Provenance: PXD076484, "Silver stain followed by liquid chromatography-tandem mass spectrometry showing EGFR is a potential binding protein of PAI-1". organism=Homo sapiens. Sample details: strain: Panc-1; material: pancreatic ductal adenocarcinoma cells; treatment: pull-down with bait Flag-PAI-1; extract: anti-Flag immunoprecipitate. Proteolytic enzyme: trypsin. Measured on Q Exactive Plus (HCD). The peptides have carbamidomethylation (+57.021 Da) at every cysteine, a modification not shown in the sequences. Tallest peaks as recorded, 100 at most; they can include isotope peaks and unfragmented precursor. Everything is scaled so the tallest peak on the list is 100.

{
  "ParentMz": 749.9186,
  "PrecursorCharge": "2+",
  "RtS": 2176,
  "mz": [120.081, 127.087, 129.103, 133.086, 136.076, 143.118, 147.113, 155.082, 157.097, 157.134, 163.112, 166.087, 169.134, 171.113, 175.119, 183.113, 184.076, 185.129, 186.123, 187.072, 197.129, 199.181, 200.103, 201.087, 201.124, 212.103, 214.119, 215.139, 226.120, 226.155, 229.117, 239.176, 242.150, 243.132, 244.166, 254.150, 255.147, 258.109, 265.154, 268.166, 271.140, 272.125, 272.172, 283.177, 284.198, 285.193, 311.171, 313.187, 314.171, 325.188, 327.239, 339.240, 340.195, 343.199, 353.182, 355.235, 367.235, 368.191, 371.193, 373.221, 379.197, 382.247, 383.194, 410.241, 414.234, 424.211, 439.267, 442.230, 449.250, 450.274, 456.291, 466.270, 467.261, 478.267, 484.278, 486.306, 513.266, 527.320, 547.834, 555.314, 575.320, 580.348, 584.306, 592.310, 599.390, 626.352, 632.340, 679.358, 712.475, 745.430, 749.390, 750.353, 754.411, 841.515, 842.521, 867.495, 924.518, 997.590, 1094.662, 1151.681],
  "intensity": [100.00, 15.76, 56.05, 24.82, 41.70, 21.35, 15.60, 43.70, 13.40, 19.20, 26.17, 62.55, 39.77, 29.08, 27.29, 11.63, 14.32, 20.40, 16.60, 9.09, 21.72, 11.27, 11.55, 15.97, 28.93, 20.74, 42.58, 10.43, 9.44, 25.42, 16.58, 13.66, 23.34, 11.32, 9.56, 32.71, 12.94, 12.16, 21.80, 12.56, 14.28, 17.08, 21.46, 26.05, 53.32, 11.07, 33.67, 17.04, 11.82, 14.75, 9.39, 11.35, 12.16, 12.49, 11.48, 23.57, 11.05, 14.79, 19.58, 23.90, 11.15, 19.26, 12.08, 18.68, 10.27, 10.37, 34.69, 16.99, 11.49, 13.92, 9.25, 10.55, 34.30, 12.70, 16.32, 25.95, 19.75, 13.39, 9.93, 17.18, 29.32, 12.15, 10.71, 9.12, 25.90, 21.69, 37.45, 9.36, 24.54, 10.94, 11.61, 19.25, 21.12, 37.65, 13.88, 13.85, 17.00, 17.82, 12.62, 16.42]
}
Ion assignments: {"166.087": "y1", "265.154": "y2", "379.197": "y4", "478.267": "y5", "575.320": "y6", "632.340": "y7", "745.430": "y8", "171.113": "b2", "284.198": "b3", "355.235": "b4", "484.278": "b5", "555.314": "b6", "626.352": "b7", "754.411": "b8", "867.495": "b9", "924.518": "b10", "466.270": "b5-H2O", "143.118": "a2", "327.239": "a4", "527.320": "a6", "214.119": "int(VGG)", "254.150": "int(GPV)", "268.166": "int(LGP)", "271.140": "int(AAQ)", "272.125": "int(AEA)", "311.171": "int(GPVG)", "313.187": "int(AQL)", "314.171": "int(IAE)", "367.235": "int(LGPV)", "410.241": "int(PVGGV)", "120.081": "immonium F"}
Candidate sequences:
- GLIAEAAQLGPVGGVF (99%)
Intensity explained: 37% | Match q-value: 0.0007 | Source protein: Fatty acid synthase (FASN, P49327) | Location: 1954-1969 | Taxon: Homo sapiens | Neutral mass: 1497.823 Da | Residues the ladder does not order: G1-L2